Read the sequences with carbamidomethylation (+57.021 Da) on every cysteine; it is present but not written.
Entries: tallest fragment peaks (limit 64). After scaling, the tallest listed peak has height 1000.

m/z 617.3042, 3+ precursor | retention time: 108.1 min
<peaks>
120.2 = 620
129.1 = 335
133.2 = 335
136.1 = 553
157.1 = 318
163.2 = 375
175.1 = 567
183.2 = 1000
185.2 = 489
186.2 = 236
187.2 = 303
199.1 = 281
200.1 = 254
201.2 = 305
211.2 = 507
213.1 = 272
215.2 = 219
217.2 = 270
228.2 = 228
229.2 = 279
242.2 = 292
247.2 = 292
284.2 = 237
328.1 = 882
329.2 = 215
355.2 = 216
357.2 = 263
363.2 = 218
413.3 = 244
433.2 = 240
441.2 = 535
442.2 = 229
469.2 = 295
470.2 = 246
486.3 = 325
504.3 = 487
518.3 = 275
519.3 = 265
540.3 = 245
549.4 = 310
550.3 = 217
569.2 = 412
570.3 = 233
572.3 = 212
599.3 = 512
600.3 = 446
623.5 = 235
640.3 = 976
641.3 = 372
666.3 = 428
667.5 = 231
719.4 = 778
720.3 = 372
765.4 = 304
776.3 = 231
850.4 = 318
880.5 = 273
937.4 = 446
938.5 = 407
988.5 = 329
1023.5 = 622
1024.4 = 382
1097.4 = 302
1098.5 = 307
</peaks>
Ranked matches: {"(+26)-DADLQAICSMGINLFR": "90%"}
PTMs: an acetaldehyde adduct on the N-terminus
Monoisotopic mass: 1848.8862 Da
Explained intensity: 33%
Bond coverage: 10 of 15
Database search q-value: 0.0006
Observed mass: 1848.891 Da
Peaks accounted for:
y1: 175.1
y6: 719.4
y7: 850.4
y8: 937.4
y8(2+): 469.2
y9: 1097.4
b2: 213.1
b3: 328.1
b4: 441.2
b5: 569.2
b6: 640.3
y1-18: 157.1
y9-18(2+): 540.3
y4 or y9(2+): 549.4
imm. F: 120.2
y6 M+1: 720.3

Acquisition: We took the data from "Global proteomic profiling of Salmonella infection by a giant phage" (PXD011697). Organism of origin: Salmonella phage SPN3US. Sample conditions: material: cells; medium: M9CA medium with glucose. Protease: trypsin. Acquisition instrument: Orbitrap Fusion Lumos. Fragments were measured at unit resolution, so match them within 0.5 m/z.